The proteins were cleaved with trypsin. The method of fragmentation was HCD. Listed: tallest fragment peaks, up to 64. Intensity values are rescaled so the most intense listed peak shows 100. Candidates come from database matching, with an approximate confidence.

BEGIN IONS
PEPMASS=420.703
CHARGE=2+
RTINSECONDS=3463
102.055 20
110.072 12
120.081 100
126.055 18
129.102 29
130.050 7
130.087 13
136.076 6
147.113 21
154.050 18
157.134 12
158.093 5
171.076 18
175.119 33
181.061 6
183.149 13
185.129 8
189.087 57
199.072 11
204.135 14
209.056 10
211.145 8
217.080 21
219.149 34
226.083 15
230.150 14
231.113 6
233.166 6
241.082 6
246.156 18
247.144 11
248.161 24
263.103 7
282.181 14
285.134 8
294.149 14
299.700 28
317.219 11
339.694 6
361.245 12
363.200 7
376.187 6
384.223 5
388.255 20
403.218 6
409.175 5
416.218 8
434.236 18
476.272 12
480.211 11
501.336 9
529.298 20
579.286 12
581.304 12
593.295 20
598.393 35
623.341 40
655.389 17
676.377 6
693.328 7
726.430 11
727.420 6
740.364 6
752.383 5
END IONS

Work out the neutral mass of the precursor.
It is 839.391 Da, since (m/z − 1.00728) × 2 gives that value.

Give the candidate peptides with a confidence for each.
#1 FNAFDAR (fairly confident, 95%)

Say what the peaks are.
120.081 [immonium F]; 158.093 [y1-NH3]; 175.119 [y1]; 246.156 [y2]; 579.286 [y5]; 693.328 [y6]

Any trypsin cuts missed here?
It has none.

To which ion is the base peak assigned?
It is immonium F at m/z 120.081: the immonium ion of phenylalanine.

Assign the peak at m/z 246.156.
The peak at m/z 246.156 belongs to y2, i.e. the last 2 residues (AR), charge 1+.